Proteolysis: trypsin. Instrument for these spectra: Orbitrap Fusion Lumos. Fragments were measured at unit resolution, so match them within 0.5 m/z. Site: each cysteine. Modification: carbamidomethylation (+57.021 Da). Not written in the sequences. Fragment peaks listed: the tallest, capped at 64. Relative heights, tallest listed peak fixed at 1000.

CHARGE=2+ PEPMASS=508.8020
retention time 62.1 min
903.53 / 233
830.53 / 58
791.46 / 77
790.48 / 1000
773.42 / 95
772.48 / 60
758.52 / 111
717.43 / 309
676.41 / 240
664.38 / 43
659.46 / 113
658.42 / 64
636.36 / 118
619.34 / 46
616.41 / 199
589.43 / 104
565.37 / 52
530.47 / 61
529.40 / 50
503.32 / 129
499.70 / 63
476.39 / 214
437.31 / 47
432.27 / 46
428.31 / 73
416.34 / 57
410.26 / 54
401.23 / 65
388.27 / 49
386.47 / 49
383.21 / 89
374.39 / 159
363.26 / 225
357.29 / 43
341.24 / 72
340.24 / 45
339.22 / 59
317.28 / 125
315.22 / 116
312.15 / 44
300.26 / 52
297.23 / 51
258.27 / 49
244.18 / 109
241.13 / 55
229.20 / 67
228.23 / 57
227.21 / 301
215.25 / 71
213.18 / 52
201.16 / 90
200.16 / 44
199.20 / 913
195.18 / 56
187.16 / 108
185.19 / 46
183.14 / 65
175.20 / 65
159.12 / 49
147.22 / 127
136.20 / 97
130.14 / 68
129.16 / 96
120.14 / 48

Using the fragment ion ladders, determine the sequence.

For the precursor at m/z 508.8020 in charge state 2+, the neutral mass is 1015.589 Da.

y ladder, starting at 19.018 for water plus a proton, read from the C-terminus:
y1 147.22: +128.20 = K/Q
y3 363.26: +216.04 = possibly D + T, or E + S
y4 476.39: +113.13 = L/I
y5 589.43: +113.04 = L/I
y6 676.41: +86.98 = S
y7 790.48: +114.07 = N
y8 903.53: +113.05 = L/I
Gap between the last y ion and the whole peptide (MH+): 113.07 = L/I

b ladder (N-terminus first), start = proton (1.007):
b2 227.21: +226.20 = possibly E + P, or L/I + L/I
b3 341.24: +114.03 = N
b4 428.31: +87.07 = S

These singly charged ions give only part of the sequence: LLNSLL[gap 216.04](K/Q). Read L as L or I.

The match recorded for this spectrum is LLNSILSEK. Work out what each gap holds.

- SE: calculated 216.075, observed 216.04
Whole peptide: calculated 1015.591 Da, measured 1015.589.

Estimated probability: 99%
Peak labels: y(1) +K at 147.22, y(3) +SE at 363.26, y(4) +L at 476.39, y(5) +I at 589.43, y(6) +S at 676.41, y(7) +N at 790.48, y(8) +L at 903.53, b(2) +LL at 227.21, b(3) +N at 341.24, b(4) +S at 428.31, y(1)-H2O at 129.16, y(2)-H2O at 258.27, y(6)-H2O at 658.42, y(6)-NH3 at 659.46, y(7)-H2O at 772.48, y(7)-NH3 at 773.42, b(4)-H2O at 410.26, a(2) at 199.20, y(7) M+1 at 791.46